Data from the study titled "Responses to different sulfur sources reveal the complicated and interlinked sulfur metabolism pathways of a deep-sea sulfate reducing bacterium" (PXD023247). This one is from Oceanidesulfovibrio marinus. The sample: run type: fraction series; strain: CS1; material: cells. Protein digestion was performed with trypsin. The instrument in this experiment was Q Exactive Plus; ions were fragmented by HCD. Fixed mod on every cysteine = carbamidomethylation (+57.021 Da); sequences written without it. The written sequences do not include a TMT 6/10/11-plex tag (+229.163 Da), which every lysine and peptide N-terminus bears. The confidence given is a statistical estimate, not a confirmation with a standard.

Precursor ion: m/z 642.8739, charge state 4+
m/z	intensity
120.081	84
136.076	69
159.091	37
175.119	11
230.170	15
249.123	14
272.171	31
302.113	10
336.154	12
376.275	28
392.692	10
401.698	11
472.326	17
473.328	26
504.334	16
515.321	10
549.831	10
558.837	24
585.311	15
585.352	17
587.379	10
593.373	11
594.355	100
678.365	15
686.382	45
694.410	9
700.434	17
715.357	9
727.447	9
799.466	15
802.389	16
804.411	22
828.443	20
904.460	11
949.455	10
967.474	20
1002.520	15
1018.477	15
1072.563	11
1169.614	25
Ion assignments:
727.45,y6
1072.56,y9 +SEE
1169.61,y10 +P
585.31,y10++
515.32,b5++
558.84,b6++ +S
594.36,b7++ +A
700.43,b9++ +VI
549.83,b6-H2O++
585.35,b7-H2O++
230.17,tag ion
Putative peptide: KDEVVSAVIPSEETRPQIL - 0.90
Theoretical neutral mass: 2567.4576 Da; Explained intensity: 29%; Bonds covered: 6 of 18; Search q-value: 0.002; Taxon: Oceanidesulfovibrio marinus; Precursor neutral mass: 2567.466 Da